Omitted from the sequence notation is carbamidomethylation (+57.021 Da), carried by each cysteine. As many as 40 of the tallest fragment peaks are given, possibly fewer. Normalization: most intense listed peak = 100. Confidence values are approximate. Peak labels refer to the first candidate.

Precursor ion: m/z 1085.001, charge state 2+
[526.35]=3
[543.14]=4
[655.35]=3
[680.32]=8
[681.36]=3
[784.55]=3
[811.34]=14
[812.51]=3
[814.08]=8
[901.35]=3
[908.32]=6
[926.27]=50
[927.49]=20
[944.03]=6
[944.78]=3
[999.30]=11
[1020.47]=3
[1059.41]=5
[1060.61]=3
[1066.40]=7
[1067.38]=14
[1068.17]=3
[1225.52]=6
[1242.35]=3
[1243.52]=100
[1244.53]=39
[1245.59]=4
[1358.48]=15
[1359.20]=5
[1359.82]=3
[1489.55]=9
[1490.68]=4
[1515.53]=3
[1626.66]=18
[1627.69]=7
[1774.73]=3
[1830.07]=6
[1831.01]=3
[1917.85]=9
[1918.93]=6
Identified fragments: 526.35 = b5-NH3, 543.14 = b5, 655.35 = y5, 680.32 = b6, 681.36 = b6 iso1, 811.34 = b7, 812.51 = b7 iso1, 814.08 = y14++, 901.35 = y7, 908.32 = b8-H2O, 926.27 = b8, 944.03 = y16++, 999.30 = y17-H2O++ or y17-NH3++, 1059.41 = y9, 1225.52 = y11-H2O, 1243.52 = y11, 1244.53 = y11 iso1, 1358.48 = y12, 1489.55 = y13, 1490.68 = y13 iso1, 1626.66 = y14, 1627.69 = y14 iso1, 1774.73 = a16, 1917.85 = b17, 1918.93 = b17 iso1
Ranked matches:
1) GPQLFHMDPSGTFVQCDAR[Label:13C(6)]: 99%
Calculated mass: 2167.9875 Da; Matched intensity: 81%; Organism: Mus musculus; Neutral mass: 2167.987 Da

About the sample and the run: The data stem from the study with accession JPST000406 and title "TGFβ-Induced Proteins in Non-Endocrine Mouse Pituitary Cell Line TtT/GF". Organism: Mus musculus. Sample conditions: strain: TtT/GF; material: cultured cells; silac mix: vehicle (light) and TGFβ (heavy); fraction: fraction 8. Enzymatic digestion was performed using trypsin. The data come from LTQ Orbitrap. Low-resolution MS/MS; allow 0.5 m/z on fragment masses.